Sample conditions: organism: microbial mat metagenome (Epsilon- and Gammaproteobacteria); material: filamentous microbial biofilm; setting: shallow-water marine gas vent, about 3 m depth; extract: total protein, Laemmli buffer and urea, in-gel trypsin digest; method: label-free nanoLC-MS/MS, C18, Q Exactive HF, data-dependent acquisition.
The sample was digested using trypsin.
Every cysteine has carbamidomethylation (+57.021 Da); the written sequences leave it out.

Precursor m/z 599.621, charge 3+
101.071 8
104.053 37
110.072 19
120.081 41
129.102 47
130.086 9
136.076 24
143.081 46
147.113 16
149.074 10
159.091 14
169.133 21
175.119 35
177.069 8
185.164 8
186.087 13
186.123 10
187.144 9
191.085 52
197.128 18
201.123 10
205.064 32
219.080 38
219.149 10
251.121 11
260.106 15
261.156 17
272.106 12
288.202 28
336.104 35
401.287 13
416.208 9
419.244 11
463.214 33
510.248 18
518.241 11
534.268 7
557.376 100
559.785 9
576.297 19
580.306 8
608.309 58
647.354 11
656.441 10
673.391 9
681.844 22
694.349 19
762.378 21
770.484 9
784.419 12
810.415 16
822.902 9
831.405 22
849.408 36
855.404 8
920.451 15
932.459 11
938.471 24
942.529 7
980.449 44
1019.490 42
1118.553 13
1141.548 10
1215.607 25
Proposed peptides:
1) M(ox)GMVFPVSTHNYELR - 90%
2) MGM(ox)VFPVSTHNYELR - 5%
The doubt is over which residue is modified.
Modifications: oxidation on M1
Elemental formula: C79H121N21O23S2
Residues whose order the peaks leave open: M1-G2, Y12-E13
Peak identities for the first candidate:
101.071 8 unknown
104.053 37 M immonium
110.072 19 H immonium
120.081 41 F immonium
129.102 47 unknown
130.086 9 unknown
136.076 24 Y immonium
143.081 46 unknown
147.113 16 unknown
149.074 10 unknown
159.091 14 unknown
169.133 21 unknown
175.119 35 y1
177.069 8 a2
185.164 8 unknown
186.087 13 unknown
186.123 10 unknown
187.144 9 unknown
191.085 52 unknown
197.128 18 unknown
201.123 10 unknown
205.064 32 b2
219.080 38 unknown
219.149 10 unknown
251.121 11 unknown
260.106 15 unknown
261.156 17 unknown
272.106 12 b3-CH4SO
288.202 28 y2
336.104 35 b3
401.287 13 unknown
416.208 9 y6++
419.244 11 unknown
463.214 33 unknown
510.248 18 y8++
518.241 11 b5-CH4SO
534.268 7 unknown
557.376 100 unknown
559.785 9 y9++
576.297 19 unknown
580.306 8 y4
608.309 58 y10++
647.354 11 unknown
656.441 10 unknown
673.391 9 unknown
681.844 22 y11++
694.349 19 y5
762.378 21 unknown
770.484 9 unknown
784.419 12 unknown
810.415 16 unknown
822.902 9 unknown
831.405 22 y6
849.408 36 unknown
855.404 8 unknown
920.451 15 unknown
932.459 11 y7
938.471 24 unknown
942.529 7 unknown
980.449 44 unknown
1019.490 42 y8
1118.553 13 y9
1141.548 10 unknown
1215.607 25 y10